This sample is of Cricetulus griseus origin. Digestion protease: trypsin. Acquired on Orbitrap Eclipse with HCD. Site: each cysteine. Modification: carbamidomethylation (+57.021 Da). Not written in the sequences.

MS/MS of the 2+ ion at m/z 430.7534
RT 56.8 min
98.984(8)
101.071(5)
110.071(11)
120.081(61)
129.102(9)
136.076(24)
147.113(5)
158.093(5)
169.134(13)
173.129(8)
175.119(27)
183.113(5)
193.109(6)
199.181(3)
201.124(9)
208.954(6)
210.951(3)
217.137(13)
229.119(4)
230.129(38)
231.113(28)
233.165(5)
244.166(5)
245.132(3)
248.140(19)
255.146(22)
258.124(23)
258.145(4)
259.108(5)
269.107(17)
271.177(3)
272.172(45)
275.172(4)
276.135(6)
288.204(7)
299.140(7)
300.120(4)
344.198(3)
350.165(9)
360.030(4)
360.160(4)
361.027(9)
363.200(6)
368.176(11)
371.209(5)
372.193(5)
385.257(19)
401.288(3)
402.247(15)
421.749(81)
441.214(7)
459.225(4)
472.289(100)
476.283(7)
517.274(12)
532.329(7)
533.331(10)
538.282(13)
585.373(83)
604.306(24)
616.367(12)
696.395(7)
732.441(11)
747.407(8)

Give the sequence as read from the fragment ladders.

The precursor sits at m/z 430.7534 with charge 2+, so the neutral mass is 859.492 Da.

y ions in order from the C-terminus, measured from water plus a proton (19.018):
y1 175.119: +156.101 = R
y2 272.172: +97.053 = P
y3 385.257: +113.085 = L/I
y4 472.289: +87.032 = S
y5 585.373: +113.084 = L/I
y6 732.441: +147.068 = F
Remaining mass between the last y ion and MH+: 128.06 = Q

The match is QFLSIPR (calculated mass 859.492 Da). The mass differences alone cannot distinguish L from I.

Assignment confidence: 0.99
Labelled peaks: {"101.071": "a1", "120.081": "immonium F", "158.093": "y1-NH3", "173.129": "int LS-CO", "175.119": "y1", "183.113": "int LS-H2O", "201.124": "int LS", "248.140": "a2", "255.146": "y2-NH3", "258.124": "b2-H2O", "259.108": "b2-NH3", "272.172": "y2", "276.135": "b2", "371.209": "b3-H2O", "372.193": "b3-NH3", "385.257": "y3", "421.749": "precursor-H2O++", "459.225": "b4-NH3", "472.289": "y4", "585.373": "y5", "732.441": "y6"}